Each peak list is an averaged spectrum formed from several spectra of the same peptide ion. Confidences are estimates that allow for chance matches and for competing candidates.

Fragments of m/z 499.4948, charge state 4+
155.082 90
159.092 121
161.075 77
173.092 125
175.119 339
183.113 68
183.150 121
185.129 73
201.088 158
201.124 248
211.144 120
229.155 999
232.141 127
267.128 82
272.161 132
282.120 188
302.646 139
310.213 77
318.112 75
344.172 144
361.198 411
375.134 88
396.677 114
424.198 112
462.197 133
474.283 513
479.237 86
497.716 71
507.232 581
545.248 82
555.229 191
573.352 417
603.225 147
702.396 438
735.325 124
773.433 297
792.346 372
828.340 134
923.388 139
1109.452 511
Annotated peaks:
int PG	155.082
Imm-W	159.092
int AE-CO	173.092
y1	175.119
int IA	185.129
int AE	201.088
b3	282.120
b7²⁺	302.646
int MAD	318.112
y2-NH3	344.172
y2	361.198
int GMAD	375.134
b9²⁺	396.677
b10²⁺	462.197
y3	474.283
a6	479.237
b11²⁺	497.716
b6	507.232
b12²⁺	555.229
y4	573.352
int PMGMAD	603.225
y5	702.396
b8	735.325
y6	773.433
b9	792.346
b10	923.388
b12	1109.452
Interpretation: SGHPGAPMGMADIAEVLWR, probability 99%
Modifications: none | Chemical formula: C87H135N25O25S2 | Theoretical neutral mass: 1993.9502 Da | Matched intensity: 72% | Bond coverage: 14 of 18 | Protein match: Transketolase 1 (tktA, P27302) | Position in protein: 24-42 | Species: Escherichia coli | Order not fixed by the main ion series: S1-H3, P4-A6

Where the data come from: The sample was sourced from Escherichia coli. Fragmentation used: HCD.